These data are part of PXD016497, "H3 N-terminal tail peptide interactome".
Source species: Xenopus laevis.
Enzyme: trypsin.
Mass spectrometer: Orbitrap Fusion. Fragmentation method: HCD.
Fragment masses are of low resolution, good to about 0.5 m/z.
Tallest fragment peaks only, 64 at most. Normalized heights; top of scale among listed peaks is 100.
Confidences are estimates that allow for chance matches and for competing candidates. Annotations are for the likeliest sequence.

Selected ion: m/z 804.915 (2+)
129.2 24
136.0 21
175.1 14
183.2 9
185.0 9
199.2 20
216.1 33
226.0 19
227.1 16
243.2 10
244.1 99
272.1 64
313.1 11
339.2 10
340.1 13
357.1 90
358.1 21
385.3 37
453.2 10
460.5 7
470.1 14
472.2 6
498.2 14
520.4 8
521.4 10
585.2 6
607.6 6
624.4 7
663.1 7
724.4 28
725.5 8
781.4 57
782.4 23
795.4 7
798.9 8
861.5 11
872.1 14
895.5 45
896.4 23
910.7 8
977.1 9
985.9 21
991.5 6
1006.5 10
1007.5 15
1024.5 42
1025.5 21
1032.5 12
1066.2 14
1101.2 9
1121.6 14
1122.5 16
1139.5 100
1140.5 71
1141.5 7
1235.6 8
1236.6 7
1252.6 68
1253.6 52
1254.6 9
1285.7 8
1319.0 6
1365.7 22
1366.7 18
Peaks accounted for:
y1 175.1
a2 216.1
b2-H2O 226.0
b2 244.1
y2 272.1
b3-H2O 339.2
b3-NH3 340.1
b3 357.1
b3 iso1 358.1
y3 385.3
b4-NH3 453.2
b4 470.1
y4 498.2
b5 585.2
y6 724.4
y6 iso1 725.5
y7 781.4
y7 iso1 782.4
y8 895.5
y8 iso1 896.4
y9-H2O 1006.5
y9-NH3 1007.5
y9 1024.5
y9 iso1 1025.5
y10-H2O 1121.6
y10-NH3 1122.5
y10 1139.5
y10 iso1 1140.5
y11-NH3 1235.6
y11-NH3 iso1 1236.6
y11 1252.6
y11 iso1 1253.6
y12 1365.7
y12 iso1 1366.7
Shortlist:
  NELLDENGPELLPR 0.99
PTMs: none | Monoisotopic mass: 1607.8155 Da | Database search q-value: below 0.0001 | Measured neutral mass: 1607.815 Da | Order taken from the database: N1-E2, P9-E10